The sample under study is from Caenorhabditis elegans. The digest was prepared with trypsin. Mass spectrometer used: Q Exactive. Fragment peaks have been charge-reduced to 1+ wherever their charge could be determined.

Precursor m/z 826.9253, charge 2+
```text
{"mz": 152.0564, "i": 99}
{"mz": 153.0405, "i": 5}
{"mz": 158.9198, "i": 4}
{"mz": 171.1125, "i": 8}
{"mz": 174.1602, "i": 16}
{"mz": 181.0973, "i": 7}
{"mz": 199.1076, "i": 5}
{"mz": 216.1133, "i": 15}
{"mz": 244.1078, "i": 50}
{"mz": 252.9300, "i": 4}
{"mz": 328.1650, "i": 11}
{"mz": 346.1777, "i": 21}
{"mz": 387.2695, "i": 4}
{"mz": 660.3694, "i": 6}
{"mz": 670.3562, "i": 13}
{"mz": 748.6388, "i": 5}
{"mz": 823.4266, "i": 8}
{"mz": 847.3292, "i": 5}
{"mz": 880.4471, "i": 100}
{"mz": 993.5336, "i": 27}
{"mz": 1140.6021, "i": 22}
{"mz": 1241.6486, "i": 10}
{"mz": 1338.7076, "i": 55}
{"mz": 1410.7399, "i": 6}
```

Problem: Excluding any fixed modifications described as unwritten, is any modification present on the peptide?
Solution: None.

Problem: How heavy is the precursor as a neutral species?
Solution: Multiplying (m/z − 1.00728) by 2 gives a neutral mass of 1651.836 Da.

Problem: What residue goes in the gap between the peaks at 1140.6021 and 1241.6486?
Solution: The residue matching the gap of 101.0465 is threonine (T), residue mass 101.0477.

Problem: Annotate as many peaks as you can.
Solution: 660.3694 [y7], 823.4266 [y8], 880.4471 [y9], 993.5336 [y10], 1140.6021 [y11], 1241.6486 [y12], 1338.7076 [y13], 244.1078 [b2], 216.1133 [a2], 171.1125 [internal-IG], 181.0973 [internal-PT-H2O], 199.1076 [internal-PT], 328.1650 [internal-PTF-H2O], 346.1777 [internal-PTF]

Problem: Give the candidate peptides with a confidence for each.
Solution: GWAPTFIGYSAQGLGK
How sure: 0.99